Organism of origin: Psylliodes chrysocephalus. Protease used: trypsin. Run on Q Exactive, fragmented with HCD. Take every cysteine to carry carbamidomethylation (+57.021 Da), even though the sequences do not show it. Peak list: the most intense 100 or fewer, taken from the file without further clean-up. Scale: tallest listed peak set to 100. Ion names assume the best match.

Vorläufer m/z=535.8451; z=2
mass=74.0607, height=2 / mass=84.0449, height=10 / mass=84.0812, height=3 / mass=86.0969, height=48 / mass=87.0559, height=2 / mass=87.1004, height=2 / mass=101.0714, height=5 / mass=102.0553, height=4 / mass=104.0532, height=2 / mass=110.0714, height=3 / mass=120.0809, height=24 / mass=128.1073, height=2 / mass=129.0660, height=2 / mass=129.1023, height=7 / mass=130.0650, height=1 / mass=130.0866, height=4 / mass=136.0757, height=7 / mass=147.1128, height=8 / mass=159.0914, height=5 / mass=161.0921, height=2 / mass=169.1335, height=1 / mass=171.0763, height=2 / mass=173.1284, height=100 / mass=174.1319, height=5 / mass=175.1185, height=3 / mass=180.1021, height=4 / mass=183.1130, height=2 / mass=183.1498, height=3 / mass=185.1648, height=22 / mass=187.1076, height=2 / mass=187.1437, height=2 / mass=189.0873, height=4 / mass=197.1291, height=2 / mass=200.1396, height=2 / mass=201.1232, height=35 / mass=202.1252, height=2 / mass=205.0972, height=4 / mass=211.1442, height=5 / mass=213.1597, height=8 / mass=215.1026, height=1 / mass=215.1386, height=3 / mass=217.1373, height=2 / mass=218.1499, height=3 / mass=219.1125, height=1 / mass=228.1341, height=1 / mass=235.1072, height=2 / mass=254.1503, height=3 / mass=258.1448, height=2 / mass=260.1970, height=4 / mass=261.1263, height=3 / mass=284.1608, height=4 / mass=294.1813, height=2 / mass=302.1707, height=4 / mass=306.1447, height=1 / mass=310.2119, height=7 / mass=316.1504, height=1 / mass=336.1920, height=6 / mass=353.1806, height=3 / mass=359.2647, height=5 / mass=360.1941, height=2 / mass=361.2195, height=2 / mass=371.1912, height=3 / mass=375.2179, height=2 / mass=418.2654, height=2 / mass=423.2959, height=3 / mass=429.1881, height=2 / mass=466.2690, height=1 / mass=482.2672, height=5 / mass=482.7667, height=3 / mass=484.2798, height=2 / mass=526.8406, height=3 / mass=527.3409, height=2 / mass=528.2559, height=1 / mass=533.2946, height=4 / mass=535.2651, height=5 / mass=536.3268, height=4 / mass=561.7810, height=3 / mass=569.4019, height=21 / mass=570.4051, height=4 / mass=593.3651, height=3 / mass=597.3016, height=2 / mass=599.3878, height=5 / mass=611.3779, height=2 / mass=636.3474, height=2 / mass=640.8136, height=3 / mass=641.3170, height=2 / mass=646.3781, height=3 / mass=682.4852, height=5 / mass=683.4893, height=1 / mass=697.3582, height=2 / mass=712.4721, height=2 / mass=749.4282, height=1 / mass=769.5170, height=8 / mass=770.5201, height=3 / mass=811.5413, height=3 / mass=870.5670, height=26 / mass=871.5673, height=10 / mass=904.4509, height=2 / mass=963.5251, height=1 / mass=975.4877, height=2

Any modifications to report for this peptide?
No, there is none to report.

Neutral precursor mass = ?
The value is 1069.676 Da, the product of (m/z − 1.00728) and 2.

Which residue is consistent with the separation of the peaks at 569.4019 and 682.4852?
Measured gap 113.0833 versus residue mass 113.0841: a match to leucine or isoleucine (L/I).

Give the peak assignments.
74.0607 [imm. T], 84.0812 [imm. K-NH3], 86.0969 [imm. L/I], 87.1004 [imm. L/I isotope], 129.1023 [y1-H2O], 130.0866 [y1-NH3], 147.1128 [y1], 161.0921 [TS-CO internal], 171.0763 [TS-H2O internal], 173.1284 [a2], 174.1319 [a2 isotope], 183.1130 [b2-H2O], 183.1498 [LP-CO internal], 185.1648 [IV-CO internal], 187.1437 [IT-CO internal], 189.0873 [TS internal], 197.1291 [IT-H2O internal], 201.1232 [b2], 202.1252 [b2 isotope], 211.1442 [LP internal], 213.1597 [IV internal], 215.1386 [IT internal], 260.1970 [y2], 284.1608 [b3-H2O], 302.1707 [b3], 310.2119 [PIV internal], 359.2647 [y3], 371.1912 [b4-H2O], 423.2959 [LPIV internal], 484.2798 [b5-H2O], 526.8406 [precursor-H2O++], 527.3409 [precursor-H2O++ isotope], 569.4019 [y5], 570.4051 [y5 isotope], 682.4852 [y6], 683.4893 [y6 isotope], 769.5170 [y7], 770.5201 [y7 isotope], 870.5670 [y8], 871.5673 [y8 isotope]

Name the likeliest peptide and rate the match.
SITSLPIVLK
Posterior probability: 99%
Alternative assignments: none found

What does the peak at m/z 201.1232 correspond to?
Ion: b2. m/z: 201.1232. Corresponds to the first 2 residues (SI), charge 1+.

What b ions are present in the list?
b2 and b3.

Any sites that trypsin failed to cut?
Missed cleavages: none.

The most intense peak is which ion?
That's a2 at m/z 173.1284, in other words the first 2 residues (SI), charge 1+, minus CO.